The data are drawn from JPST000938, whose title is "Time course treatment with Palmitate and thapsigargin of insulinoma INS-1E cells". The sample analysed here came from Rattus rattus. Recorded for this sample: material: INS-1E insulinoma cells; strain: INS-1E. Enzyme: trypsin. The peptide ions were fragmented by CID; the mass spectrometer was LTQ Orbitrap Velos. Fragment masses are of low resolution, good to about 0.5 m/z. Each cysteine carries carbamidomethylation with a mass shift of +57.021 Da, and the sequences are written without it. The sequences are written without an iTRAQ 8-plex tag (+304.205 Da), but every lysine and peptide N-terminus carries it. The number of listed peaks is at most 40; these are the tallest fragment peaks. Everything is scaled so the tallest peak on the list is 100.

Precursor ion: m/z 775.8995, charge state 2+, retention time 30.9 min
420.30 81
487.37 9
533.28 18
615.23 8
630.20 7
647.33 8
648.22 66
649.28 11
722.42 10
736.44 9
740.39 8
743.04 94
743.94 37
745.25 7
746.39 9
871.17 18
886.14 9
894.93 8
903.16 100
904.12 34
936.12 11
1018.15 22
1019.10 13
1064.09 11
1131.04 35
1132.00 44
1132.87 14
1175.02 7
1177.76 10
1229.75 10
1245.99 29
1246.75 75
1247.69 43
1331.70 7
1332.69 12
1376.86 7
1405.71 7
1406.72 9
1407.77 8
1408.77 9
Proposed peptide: DLDCQQLQAR - 0.99
Modifications: only the fixed ones | Monoisotopic mass: 1549.7825 Da | Mass error: +1.2 ppm | Source protein: Early endosome antigen 1 (Eea1, A0A8I6AIN6)
Peak identities: 487.37 y4 | 615.23 y5 +Q | 743.04 y6 +Q | 903.16 y7 +C | 1018.15 y8 +D | 420.30 b1 +D | 533.28 b2 +L | 648.22 b3 +D | 936.12 b5 +CQ | 1064.09 b6 +Q | 886.14 y7-NH3 | 630.20 b3-H2O | 649.28 b3 M+1 | 743.94 y6 M+1 | 904.12 y7 M+1 | 1019.10 y8 M+1